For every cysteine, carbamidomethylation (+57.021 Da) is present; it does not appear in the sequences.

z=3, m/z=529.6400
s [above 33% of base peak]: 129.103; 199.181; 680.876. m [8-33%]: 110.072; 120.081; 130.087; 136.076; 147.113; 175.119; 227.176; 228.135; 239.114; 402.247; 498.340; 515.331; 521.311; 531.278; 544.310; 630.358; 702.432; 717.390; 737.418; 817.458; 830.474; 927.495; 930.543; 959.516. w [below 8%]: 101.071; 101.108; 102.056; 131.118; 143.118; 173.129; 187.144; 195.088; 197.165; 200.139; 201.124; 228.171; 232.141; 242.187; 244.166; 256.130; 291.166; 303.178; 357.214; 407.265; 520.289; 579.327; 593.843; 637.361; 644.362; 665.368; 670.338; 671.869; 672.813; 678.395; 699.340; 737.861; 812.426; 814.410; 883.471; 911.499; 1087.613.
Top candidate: LLSSVKEISDIVQR 99%
Chemical formula: C69H123N19O23 | Theoretical neutral mass: 1585.9039 Da | Matched intensity: 49% | Observed mass: 1585.898 Da
Peak assignments: a2 (199.181); y12^2 (680.876); b2 (227.176); y6 (717.390); y1 (175.119); y8 (959.516); y7 (830.474); y9^2 (544.310); y3 (402.247); y4 (515.331); y13^2 (737.418); y5 (630.358); int. VQ (228.135); int. LS-CO (173.129); y2 (303.178); int. LS (201.124); y9 (1087.613); y12-H2O^2 (671.869); int. VQ-CO (200.139); y11^2 (637.361); int. VKE (357.214); immonium K (101.108); y10^2 (593.843); immonium E (102.056); immonium Q (101.071); int. VK (228.171)

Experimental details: Biological source: Homo sapiens. Sample conditions: strain: K562; material: cytoplasmic fraction; extract: total protein; method: nanoLC-MS/MS Q Exactive Plus, data-dependent. The protease used was trypsin. Which fragmentation method? HCD.